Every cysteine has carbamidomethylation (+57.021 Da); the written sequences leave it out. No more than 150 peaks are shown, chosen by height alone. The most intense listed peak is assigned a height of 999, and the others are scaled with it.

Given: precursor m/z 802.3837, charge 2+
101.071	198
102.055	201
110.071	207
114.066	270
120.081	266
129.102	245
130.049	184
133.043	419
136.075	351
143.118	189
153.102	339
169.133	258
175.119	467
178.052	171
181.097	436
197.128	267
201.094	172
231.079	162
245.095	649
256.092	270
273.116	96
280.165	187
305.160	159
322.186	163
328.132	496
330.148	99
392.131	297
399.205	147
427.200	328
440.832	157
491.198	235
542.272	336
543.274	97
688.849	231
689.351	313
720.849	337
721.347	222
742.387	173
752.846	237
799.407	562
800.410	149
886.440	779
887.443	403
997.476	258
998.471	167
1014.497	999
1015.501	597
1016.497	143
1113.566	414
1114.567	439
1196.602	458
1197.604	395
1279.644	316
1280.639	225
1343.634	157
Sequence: VPM[Oxidation]M[Oxidation]VQSGSIGYFR
Certainty: 99%
Competing matches: nothing close
Mods: oxidation on M3 and oxidation on M4
Chemical formula: C70H110N18O21S2
Theoretical neutral mass: 1602.7534 Da
Precursor error: -0.4 ppm
Share of listed intensity explained: 68%
Bond coverage: 10 of 13
From protein: Corticosteroid-binding globulin (Serpina6, P31211)
Position in protein: 223-236
Taxon: Rattus norvegicus
Observed mass: 1602.753 Da
Order taken from the database: S9-I10, G11-Y12
Marked peaks: immonium Q (101.071) | immonium F (120.081) | immonium Y (136.075) | a2 (169.133) | y1 (175.119) | b2 (197.128) | internal-PM[Oxidation] (245.095) | b3-64 (280.165) | y2-17 (305.160) | y2 (322.186) | internal-PM[Oxidation]M[Oxidation] (392.131) | b4-64 (427.200) | b4 (491.198) | y4 (542.272) | y4 iso1 (543.274) | y13-64(2+) (720.849) | y13-64(2+) iso1 (721.347) | y6 (742.387) | y13(2+) (752.846) | y7 (799.407) | y7 iso1 (800.410) | y8 (886.440) | y8 iso1 (887.443) | y9-17 (997.476) | y9-17 iso1 (998.471) | y9 (1014.497) | y9 iso1 (1015.501) | y9 iso2 (1016.497) | y10 (1113.566) | y10 iso1 (1114.567) | y11-64 (1196.602) | y11-64 iso1 (1197.604) | y12-64 (1343.634)

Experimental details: Derived from Rattus norvegicus. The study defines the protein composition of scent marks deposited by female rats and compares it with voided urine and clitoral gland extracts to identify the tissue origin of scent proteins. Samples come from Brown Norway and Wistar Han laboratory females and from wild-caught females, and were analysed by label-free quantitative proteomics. Protein cleavage by trypsin.